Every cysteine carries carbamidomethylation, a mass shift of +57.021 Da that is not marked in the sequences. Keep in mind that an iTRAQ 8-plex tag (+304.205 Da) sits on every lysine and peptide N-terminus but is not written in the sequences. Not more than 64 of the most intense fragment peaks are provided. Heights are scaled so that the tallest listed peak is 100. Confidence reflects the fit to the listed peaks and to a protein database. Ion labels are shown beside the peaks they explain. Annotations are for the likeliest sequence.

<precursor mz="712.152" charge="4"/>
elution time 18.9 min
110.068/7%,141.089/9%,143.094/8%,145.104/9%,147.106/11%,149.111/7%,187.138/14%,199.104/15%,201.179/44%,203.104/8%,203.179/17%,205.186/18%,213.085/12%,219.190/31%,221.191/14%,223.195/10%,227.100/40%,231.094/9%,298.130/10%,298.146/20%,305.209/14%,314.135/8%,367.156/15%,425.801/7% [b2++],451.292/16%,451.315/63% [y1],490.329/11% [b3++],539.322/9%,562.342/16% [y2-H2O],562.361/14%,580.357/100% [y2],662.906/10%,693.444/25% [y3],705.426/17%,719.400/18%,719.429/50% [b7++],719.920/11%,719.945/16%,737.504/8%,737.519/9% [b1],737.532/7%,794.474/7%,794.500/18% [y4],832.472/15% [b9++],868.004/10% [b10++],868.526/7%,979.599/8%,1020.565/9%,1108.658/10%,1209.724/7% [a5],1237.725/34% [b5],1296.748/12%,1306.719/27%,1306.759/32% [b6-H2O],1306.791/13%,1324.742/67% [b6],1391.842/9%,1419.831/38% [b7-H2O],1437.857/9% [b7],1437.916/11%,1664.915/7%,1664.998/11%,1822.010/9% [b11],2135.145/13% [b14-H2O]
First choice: KLEEESLPEASTETIEK
Certainty: confident
Molecular formula: C103[13C]21H209N28[15N]3O43
Monoisotopic mass: 2844.5736 Da
Explained intensity: 47%
Bond coverage: 13 of 16
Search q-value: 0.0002
Order not shown by the fragments: P8-E9, T12-E13

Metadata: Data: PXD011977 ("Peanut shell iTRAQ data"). Biological source: Arachis hypogaea. Sample conditions: run type: fraction series; material: shell; extract: high-pH reversed-phase peptide fraction; itraq channels: mixed treatment conditions. The protease used was trypsin. Spectra from TripleTOF 5600.